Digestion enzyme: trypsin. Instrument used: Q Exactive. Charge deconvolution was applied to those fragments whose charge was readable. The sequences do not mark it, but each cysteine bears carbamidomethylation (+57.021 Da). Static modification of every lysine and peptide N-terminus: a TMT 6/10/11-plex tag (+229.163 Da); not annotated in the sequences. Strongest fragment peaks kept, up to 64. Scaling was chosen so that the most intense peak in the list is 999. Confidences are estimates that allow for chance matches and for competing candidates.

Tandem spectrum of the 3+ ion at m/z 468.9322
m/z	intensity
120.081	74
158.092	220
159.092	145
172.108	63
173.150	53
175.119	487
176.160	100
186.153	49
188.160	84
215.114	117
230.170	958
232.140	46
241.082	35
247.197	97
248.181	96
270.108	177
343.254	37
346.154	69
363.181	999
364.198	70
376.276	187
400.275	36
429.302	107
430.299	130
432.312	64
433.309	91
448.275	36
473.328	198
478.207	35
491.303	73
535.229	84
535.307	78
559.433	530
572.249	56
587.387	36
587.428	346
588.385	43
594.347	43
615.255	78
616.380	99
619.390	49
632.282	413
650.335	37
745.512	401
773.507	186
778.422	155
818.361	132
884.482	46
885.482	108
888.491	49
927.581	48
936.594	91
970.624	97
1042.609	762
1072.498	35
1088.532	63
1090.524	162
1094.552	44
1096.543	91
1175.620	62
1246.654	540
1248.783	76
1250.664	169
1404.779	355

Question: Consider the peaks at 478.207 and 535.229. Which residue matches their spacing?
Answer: The step is 57.022; glycine (G) has residue mass 57.021 and matches it.

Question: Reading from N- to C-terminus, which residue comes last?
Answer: Residue: arginine (R).

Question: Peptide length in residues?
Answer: Number of residues: 8.

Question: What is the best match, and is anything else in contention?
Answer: KWPGDMGR
Conf.: confident, 99%
Next best: none

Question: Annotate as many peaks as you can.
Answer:
158.092 y1-17
159.092 immonium W
175.119 y1
215.114 y2-17
230.170 tag ion
232.140 y2
270.108 internal PGD
346.154 y3-17
363.181 y3
478.207 y4
535.229 y5
559.433 a1
587.428 b1
615.255 y6-17
632.282 y6
745.512 a2
773.507 b2
818.361 y7
927.581 b4
1042.609 b5
1404.779 precursor

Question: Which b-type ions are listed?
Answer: b1, b2, b4 and b5.

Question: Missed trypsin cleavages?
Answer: 1 altogether: after K1.

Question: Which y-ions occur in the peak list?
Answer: y1, y2, y3, y4, y5, y6 and y7.

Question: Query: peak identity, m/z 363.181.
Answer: Ion y3 is the peak at m/z 363.181: the last 3 residues (MGR), charge 1+.